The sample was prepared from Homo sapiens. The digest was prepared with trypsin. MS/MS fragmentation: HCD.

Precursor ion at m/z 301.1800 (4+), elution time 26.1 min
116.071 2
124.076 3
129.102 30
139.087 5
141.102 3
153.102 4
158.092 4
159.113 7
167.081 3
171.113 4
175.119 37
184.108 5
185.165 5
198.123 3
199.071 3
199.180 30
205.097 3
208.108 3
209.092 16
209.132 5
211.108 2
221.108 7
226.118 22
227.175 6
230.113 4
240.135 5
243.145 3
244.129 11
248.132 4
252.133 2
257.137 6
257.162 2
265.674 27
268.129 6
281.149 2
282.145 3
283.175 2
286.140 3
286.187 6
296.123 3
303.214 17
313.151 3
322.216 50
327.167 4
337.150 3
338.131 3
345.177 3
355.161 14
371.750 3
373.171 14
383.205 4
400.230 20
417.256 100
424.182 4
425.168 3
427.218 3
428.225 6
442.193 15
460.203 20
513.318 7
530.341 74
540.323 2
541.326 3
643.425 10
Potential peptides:
- DKESVLLNKR 90%
PTMs: none
Formula: C51H92N16O17
Monoisotopic mass: 1200.6826 Da
Precursor error: +6.9 ppm
Intensity explained: 73%
Bond coverage: 8 of 9
Measured neutral mass: 1200.691 Da
Residues the ladder does not order: D1-K2
Marked peaks:
116.071 2 unassigned
124.076 3 unassigned
129.102 30 unassigned
139.087 5 unassigned
141.102 3 unassigned
153.102 4 unassigned
158.092 4 y1-NH3
159.113 7 unassigned
167.081 3 unassigned
171.113 4 unassigned
175.119 37 y1
184.108 5 unassigned
185.165 5 unassigned
198.123 3 unassigned
199.071 3 unassigned
199.180 30 internal-LL-CO
205.097 3 unassigned
208.108 3 unassigned
209.092 16 unassigned
209.132 5 y3(2+)
211.108 2 unassigned
221.108 7 unassigned
226.118 22 b2-H2O
227.175 6 internal-LL
230.113 4 unassigned
240.135 5 unassigned
243.145 3 internal-NK
244.129 11 b2
248.132 4 unassigned
252.133 2 unassigned
257.137 6 unassigned
257.162 2 y4-NH3(2+)
265.674 27 y4(2+)
268.129 6 unassigned
281.149 2 unassigned
282.145 3 unassigned
283.175 2 unassigned
286.140 3 unassigned
286.187 6 y2-NH3
296.123 3 unassigned
303.214 17 y2
313.151 3 unassigned
322.216 50 y5(2+)
327.167 4 unassigned
337.150 3 unassigned
338.131 3 unassigned
345.177 3 a3
355.161 14 b3-H2O
371.750 3 y6(2+)
373.171 14 b3
383.205 4 unassigned
400.230 20 y3-NH3
417.256 100 y3
424.182 4 unassigned
425.168 3 unassigned
427.218 3 unassigned
428.225 6 unassigned
442.193 15 b4-H2O
460.203 20 b4
513.318 7 y4-NH3
530.341 74 y4
540.323 2 unassigned
541.326 3 unassigned
643.425 10 y5